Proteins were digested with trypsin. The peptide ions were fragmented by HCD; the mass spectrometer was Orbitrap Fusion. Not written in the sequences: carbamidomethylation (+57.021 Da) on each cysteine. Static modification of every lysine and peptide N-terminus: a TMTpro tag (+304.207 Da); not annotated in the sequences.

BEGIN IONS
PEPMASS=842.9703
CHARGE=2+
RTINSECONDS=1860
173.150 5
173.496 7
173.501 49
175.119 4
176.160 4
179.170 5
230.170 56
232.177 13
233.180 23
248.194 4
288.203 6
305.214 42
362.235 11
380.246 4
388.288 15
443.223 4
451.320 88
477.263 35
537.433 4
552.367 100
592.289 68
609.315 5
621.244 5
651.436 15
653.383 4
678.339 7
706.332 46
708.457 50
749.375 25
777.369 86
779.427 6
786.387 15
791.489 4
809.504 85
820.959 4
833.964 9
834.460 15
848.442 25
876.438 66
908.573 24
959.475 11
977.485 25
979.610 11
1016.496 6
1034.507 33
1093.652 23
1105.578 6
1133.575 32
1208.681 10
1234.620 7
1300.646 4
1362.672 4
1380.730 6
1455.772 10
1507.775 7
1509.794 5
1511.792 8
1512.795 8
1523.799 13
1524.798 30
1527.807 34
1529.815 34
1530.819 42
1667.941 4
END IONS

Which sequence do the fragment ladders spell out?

For the precursor at m/z 842.9703 in charge state 2+, the neutral mass is 1683.926 Da.

The y series is read from the C-terminus and starts from water plus a proton (19.018):
y1 451.320: +432.302 = K(+304.21)
y2 552.367: +101.047 = T
y3 651.436: +99.069 = V
y4 708.457: +57.021 = G
y5 809.504: +101.047 = T
y6 908.573: +99.069 = V
y7 979.610: +71.037 = A
y8 1093.652: +114.042 = N
y9 1208.681: +115.029 = D
MH+ - last y ion: 476.25 = a mass that would fit D + G, after taking off the terminal +304.21

b ladder, read from the N-terminal end, beginning with a proton (1.007):
b1 362.235: +361.228 = G with the terminal +304.21
b2 477.263: +115.028 = D
b3 592.289: +115.026 = D
b4 706.332: +114.043 = N
b5 777.369: +71.037 = A
b6 876.438: +99.069 = V
b7 977.485: +101.047 = T
b8 1034.507: +57.022 = G
b9 1133.575: +99.068 = V
b10 1234.620: +101.045 = T
(MH+ - H2O) less the final b ion: 432.30 = K(+304.21)

The match is the peptide GDDNAVTGVTK. Its calculated mass is 1683.929 Da.

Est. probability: 0.99
Assignments:
- cleaved tag, 305.214
- b1, 362.235
- y1, 451.320
- b2, 477.263
- y2, 552.367
- b3, 592.289
- y3, 651.436
- a4, 678.339
- b4, 706.332
- y4, 708.457
- a5, 749.375
- b5, 777.369
- y5-H2O, 791.489
- y5, 809.504
- prec-H2O(2+), 833.964
- prec-NH3(2+), 834.460
- a6, 848.442
- b6, 876.438
- y6, 908.573
- b7-H2O, 959.475
- b7, 977.485
- y7, 979.610
- b8-H2O, 1016.496
- b8, 1034.507
- y8, 1093.652
- a9, 1105.578
- b9, 1133.575
- y9, 1208.681
- b10, 1234.620